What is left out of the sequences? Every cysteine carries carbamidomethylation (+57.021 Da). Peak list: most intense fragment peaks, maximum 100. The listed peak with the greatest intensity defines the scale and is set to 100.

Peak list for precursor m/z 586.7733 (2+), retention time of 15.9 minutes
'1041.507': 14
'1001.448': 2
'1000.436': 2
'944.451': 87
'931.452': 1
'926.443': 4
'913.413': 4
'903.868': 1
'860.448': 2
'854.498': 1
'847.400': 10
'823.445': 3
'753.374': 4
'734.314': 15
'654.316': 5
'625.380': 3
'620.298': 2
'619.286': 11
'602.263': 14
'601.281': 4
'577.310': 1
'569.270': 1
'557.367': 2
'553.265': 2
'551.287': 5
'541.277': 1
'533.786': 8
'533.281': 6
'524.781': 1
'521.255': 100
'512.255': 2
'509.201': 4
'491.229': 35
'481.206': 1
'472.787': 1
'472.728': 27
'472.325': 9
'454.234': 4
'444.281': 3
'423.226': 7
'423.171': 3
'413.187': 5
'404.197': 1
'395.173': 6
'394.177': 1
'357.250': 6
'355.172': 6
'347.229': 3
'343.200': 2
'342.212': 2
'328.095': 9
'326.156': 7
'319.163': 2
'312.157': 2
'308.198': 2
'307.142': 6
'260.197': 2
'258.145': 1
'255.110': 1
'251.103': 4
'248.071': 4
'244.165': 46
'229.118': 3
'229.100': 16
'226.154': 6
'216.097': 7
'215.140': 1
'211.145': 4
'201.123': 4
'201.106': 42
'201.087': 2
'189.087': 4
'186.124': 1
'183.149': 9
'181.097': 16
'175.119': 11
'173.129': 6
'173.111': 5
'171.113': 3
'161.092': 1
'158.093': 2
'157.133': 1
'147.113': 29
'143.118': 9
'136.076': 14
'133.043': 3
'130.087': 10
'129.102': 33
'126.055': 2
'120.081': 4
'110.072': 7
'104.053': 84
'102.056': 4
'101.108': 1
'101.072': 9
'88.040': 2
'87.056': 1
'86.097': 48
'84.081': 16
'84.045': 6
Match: MPPLDQPSCK
Conf.: 0.99
Chemical formula: C49H81N13O16S2
Theoretical neutral mass: 1171.5366 Da
Error: -3.9 ppm
Intensity explained: 69%
Neutral mass: 1171.532 Da
Order not shown by the fragments: none
Peak assignments: 521.255 [y(9)++] | 944.451 [y(8)] | 104.053 [M immonium] | 86.097 [L/I immonium] | 201.106 [a(2)] | 491.229 [y(4)] | 129.102 [y(1)-H2O] | 147.113 [y(1)] | 472.728 [y(8)++] | 84.081 [K-NH3 immonium] | 229.100 [b(2)] | 734.314 [y(6)] | 602.263 [y(5)-NH3] | 1041.507 [y(9)] | 619.286 [y(5)] | 847.400 [y(7)] | 130.087 [y(1)-NH3] | 183.149 [internal-PL-CO] | 101.072 [Q immonium] | 423.226 [internal-PPLD] | 326.156 [b(3)] | 84.045 [Q-NH3 immonium] | 307.142 [y(2)] | 201.123 [internal-LD-CO] | 248.071 [internal-SC] | 601.281 [y(5)-H2O] | 926.443 [y(8)-H2O] | 211.145 [internal-PL] | 133.043 [C(cam) immonium] | 229.118 [internal-LD] | 88.040 [D immonium] | 512.255 [y(9)-H2O++] | 308.198 [internal-PPL] | 101.108 [K immonium] | 394.177 [y(3)]

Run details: Source organism: Homo sapiens. Conditions of this sample: run type: fraction series; strain: Hep3B; material: cells; health: hepatocellular carcinoma; method: Q Exactive, data-dependent LC-MS/MS; fraction: fraction 23. Frag. method: HCD.